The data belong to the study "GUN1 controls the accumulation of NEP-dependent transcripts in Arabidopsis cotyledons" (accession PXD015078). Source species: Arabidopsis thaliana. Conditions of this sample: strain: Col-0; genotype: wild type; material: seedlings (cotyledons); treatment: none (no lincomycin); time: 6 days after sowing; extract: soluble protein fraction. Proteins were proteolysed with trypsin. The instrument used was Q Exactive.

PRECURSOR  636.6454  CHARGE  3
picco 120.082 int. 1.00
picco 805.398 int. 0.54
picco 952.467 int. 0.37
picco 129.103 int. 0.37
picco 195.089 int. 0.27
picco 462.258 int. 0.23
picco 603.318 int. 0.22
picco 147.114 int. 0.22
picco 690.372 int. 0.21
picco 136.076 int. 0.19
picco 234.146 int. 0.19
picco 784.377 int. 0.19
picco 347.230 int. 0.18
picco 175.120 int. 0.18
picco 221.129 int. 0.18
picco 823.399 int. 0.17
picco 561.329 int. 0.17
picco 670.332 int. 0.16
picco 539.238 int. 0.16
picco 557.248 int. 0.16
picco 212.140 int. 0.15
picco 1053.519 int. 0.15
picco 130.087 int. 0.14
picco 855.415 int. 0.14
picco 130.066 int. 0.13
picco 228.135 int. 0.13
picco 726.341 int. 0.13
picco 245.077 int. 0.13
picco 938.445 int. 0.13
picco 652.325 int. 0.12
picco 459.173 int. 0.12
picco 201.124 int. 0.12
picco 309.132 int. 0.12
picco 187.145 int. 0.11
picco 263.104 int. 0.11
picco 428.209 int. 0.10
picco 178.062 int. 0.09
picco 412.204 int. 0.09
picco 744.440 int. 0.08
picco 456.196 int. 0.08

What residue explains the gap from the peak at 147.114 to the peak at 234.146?
It works out to 87.032, which fits serine (S) (residue mass 87.032).

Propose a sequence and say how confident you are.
{"GHNFTLNATFDEVDLSK": 0.99}

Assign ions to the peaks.
- 147.114: y1
- 234.146: y2
- 347.230: y3
- 462.258: y4
- 561.329: y5
- 690.372: y6
- 805.398: y7
- 952.467: y8
- 1053.519: y9
- 195.089: b2
- 309.132: b3
- 456.196: b4
- 557.248: b5
- 670.332: b6
- 784.377: b7
- 855.415: b8
- 428.209: b8++
- 129.103: y1-H2O
- 130.087: y1-NH3
- 539.238: b5-H2O
- 652.325: b6-H2O
- 938.445: b9-H2O
- 201.124: int. LS
- 228.135: int. LN
- 245.077: int. DE
- 263.104: int. FD
- 459.173: int. DEVD
- 120.082: imm F

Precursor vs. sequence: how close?
Theory gives m/z 636.6426; the error is then +4.3 ppm.

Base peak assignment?
It is imm F at m/z 120.082: the immonium ion of phenylalanine.

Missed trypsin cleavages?
It has none.

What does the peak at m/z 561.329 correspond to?
At m/z 561.329 the ion is y5, which denotes the last 5 residues (VDLSK), charge 1+.